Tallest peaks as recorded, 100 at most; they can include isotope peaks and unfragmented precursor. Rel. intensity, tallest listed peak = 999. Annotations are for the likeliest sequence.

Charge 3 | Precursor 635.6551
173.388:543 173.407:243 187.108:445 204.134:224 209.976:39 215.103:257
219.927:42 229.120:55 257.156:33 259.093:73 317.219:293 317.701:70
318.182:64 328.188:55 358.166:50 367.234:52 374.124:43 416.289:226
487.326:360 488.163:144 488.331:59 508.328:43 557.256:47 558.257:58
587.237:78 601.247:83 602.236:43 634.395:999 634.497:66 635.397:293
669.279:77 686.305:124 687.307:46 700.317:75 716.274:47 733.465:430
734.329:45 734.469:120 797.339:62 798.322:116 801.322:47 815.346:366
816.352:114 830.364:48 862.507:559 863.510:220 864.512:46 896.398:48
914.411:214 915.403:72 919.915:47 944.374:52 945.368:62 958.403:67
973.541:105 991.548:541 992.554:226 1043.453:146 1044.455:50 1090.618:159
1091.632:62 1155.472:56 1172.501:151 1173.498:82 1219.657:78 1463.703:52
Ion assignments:
- 204.134: y2
- 317.219: y3
- 416.289: y4
- 487.326: y5
- 317.701: y6(2+)
- 733.465: y7
- 367.234: y7(2+)
- 862.507: y8
- 991.548: y9
- 1090.618: y10
- 1219.657: y11
- 215.103: b2
- 328.188: b3
- 557.256: b5
- 686.305: b6
- 815.346: b7
- 914.411: b8
- 1043.453: b9
- 1172.501: b10
- 973.541: y9-H2O
- 669.279: b6-NH3
- 797.339: b7-H2O
- 798.322: b7-NH3
- 896.398: b8-H2O
- 1155.472: b10-NH3
- 187.108: a2
- 229.120: internal EV
- 259.093: internal EE
- 318.182: internal VFA
- 488.163: internal NDEE
- 488.331: y5+i
- 687.307: b6+i
- 734.469: y7+i
- 816.352: b7+i
- 863.510: y8+i
- 864.512: y8+2i
- 992.554: y9+i
- 1044.455: b9+i
- 1173.498: b10+i
Possible sequences:
- DVINDEEVEEVFAVLGK	0.99
Modifications: none | Elemental formula: C84H133N19O31 | Share of listed intensity explained: 66% | Bonds covered: 13 of 16 | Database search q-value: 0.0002 | Source protein: RNA polymerase-binding transcription factor CarD (carD, A0A0D8FXJ4) | Location: 60-76 | Observed mass: 1903.943 Da

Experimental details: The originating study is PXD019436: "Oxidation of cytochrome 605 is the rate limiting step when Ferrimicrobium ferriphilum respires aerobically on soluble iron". The sample was prepared from Ferrimicrobium acidiphilum DSM 19497. Experimental condition: run type: fraction series; strain: DSM 19497; material: cells; fraction: basic reverse phase fraction 07. Proteins were proteolysed with trypsin. Data were collected with HCD fragmentation on Orbitrap Fusion.